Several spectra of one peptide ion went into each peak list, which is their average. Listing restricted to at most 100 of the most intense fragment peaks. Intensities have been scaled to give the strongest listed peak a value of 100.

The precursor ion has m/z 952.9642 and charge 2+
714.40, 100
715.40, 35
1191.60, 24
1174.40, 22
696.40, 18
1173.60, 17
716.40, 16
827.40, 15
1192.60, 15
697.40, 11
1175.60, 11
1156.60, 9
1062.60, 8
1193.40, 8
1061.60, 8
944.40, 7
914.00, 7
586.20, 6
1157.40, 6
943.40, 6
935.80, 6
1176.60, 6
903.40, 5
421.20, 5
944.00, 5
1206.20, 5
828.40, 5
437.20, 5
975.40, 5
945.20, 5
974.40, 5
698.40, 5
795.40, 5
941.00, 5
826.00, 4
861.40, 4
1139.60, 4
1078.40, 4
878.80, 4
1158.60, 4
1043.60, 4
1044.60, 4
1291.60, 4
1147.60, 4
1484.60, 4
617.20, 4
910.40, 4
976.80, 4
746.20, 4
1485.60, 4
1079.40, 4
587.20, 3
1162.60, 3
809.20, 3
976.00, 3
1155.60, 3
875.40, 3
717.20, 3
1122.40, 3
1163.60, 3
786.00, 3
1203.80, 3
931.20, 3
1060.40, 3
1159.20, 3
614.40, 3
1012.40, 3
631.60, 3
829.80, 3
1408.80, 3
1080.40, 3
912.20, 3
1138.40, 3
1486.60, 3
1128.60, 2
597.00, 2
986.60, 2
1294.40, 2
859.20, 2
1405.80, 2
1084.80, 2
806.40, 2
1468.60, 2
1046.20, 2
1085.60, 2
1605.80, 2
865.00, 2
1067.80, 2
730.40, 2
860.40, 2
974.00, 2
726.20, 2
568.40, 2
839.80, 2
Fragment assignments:
y3 +C[+57.0215]NK 421.20
y6 +PPV 714.40
y9 +SFL 1061.60
y10 +T 1162.60
y11 +E 1291.60
y12 +N 1405.80
y14 +AE 1605.80
b5 614.40
b10 1191.60
y6-H2O 696.40
y9-H2O 1043.60
b6-NH3 726.20
b10-H2O 1173.60
a8 903.40
b7-NH3 or y7 827.40
y6 isotope 715.40
b10 isotope 1192.60
Peptide: WIAENETSFLPPVC[+57.0215]NK
Conf.: 99%
PTMs: carbamidomethylation on C14; Molecular formula: C86H129N21O26S; Monoisotopic mass: 1903.9138 Da; Intensity explained: 44%; From protein: 3-hydroxyanthranilate 3,4-dioxygenase (haao, Q5U3F8); Position in protein: 13-28; Protein's organism: Danio rerio; Residues whose order the peaks leave open: W1-I2, A3-E4, S8-L10, P11-V13, C14-K16

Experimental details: Origin (species): Danio rerio. Fragmentation mode: CID. Expect fragment mass errors of up to 0.5 m/z.